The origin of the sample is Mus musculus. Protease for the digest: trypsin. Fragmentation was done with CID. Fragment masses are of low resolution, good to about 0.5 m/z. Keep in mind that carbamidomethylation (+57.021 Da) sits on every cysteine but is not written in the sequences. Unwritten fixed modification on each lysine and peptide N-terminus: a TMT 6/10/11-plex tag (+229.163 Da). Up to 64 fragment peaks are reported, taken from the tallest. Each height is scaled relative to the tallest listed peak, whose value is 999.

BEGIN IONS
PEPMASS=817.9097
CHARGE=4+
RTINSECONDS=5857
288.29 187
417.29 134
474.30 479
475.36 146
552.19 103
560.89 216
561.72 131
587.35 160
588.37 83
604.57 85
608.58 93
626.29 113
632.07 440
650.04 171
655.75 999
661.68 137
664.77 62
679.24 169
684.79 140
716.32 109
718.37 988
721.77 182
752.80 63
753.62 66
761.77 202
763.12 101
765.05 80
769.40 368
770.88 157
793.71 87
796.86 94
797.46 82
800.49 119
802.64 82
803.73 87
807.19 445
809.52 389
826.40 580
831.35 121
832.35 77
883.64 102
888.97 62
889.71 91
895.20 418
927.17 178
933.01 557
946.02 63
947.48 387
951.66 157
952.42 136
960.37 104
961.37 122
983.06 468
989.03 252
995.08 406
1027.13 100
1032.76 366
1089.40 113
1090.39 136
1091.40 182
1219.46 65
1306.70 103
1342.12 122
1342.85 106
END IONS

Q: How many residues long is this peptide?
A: The peptide has 27 residues.

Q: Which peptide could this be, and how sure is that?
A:
- AVQHLQTISNLSENQASEEEDELGELR (prob. 99%)

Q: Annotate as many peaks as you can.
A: y2 (288.29); y3 (417.29); y4 (474.30); y5 (587.35); y6 (716.32); y7 (831.35); y8 (960.37); y9 (1089.40); y13^2 (752.80); b8^2 (560.89); b9^2 (604.57); b10^2 (661.68); b11^2 (718.37); b12^2 (761.77); b13^2 (826.40); b15^2 (947.48); b20^2 (1219.46); b22^2 (1342.12); y4 13C (475.36); y5 13C (588.37); y7 13C (832.35)

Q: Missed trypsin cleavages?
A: Zero missed sites.

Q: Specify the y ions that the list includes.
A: y2, y3, y4, y5, y6, y7, y8, y9 and y13.